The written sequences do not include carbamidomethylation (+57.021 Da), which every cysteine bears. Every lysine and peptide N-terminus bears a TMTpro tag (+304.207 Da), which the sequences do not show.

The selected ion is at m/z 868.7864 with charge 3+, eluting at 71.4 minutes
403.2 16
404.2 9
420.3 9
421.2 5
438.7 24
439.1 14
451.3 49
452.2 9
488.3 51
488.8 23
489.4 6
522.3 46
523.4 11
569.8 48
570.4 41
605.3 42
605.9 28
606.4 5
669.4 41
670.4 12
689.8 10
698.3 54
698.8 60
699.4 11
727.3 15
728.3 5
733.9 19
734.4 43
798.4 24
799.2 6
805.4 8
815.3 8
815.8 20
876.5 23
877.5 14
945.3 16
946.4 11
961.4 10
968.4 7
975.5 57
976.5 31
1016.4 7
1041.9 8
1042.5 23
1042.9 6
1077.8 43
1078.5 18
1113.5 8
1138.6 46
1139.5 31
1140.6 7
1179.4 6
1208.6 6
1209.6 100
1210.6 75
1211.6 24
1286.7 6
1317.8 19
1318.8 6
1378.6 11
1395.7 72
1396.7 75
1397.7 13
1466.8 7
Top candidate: VSAGDAAVYAPANDEAEFAK
Certainty: 0.99
Not ruled out: none
Monoisotopic mass: 2603.3364 Da
Intensity explained: 67%
Bond coverage: 11 of 19
Protein's organism: Streptomyces formicae
Stretches of unproven order: V1-D5, P11-N13, D14-A16
Assigned peaks: 403.2 -> b6++; 438.7 -> b7++; 451.3 -> y1; 452.2 -> y1 isotope; 522.3 -> y2; 523.4 -> y2 isotope; 605.3 -> b10++; 669.4 -> y3; 670.4 -> y3 isotope; 698.8 -> y10++; 733.9 -> y11++; 734.4 -> b5; 798.4 -> y4; 799.2 -> y4 isotope; 805.4 -> b6; 815.8 -> y12++; 876.5 -> b7; 877.5 -> b7 isotope; 968.4 -> b17++; 975.5 -> b8; 976.5 -> b8 isotope; 1041.9 -> b18++; 1077.8 -> b19++; 1113.5 -> y7; 1138.6 -> b9; 1139.5 -> b9 isotope; 1209.6 -> b10; 1210.6 -> b10 isotope; 1378.6 -> y10-NH3; 1395.7 -> y10; 1396.7 -> y10 isotope; 1466.8 -> y11

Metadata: Taxonomy: Streptomyces formicae. Recorded for this sample: material: whole-cell biomass; medium: SFM agar; time: 5 days growth. The digest was prepared with trypsin. These are CID spectra acquired on Orbitrap Eclipse. Fragments were measured at unit resolution, so match them within 0.5 m/z.